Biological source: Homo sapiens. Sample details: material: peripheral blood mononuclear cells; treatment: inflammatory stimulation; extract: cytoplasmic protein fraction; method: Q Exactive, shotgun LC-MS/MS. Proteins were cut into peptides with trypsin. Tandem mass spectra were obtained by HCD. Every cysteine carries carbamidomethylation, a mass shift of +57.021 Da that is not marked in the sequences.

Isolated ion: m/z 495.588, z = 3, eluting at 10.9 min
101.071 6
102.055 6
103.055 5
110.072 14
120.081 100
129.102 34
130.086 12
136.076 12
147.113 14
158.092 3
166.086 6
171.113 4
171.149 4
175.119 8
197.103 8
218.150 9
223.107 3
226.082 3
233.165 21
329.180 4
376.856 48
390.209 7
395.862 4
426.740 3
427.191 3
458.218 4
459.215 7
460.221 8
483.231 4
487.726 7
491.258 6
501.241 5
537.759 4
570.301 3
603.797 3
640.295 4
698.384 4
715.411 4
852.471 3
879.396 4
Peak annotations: 147.113 y1 +K | 218.150 y2 +A | 715.411 y6 | 852.471 y7 +H | 426.740 y7++ | 491.258 y8++ +E | 390.209 b3 +FLE | 129.102 y1-H2O | 130.086 y1-NH3 | 329.180 y3-NH3 | 698.384 y6-NH3 | 603.797 y10-H2O++ | 233.165 a2 | 101.071 immonium Q | 102.055 immonium E | 110.072 immonium H | 120.081 immonium F
Call: FLENEHQQLQAK
Probability correct: 0.99
Formula: C65H101N19O21; Share of listed intensity explained: 61%; Bond coverage: 6 of 11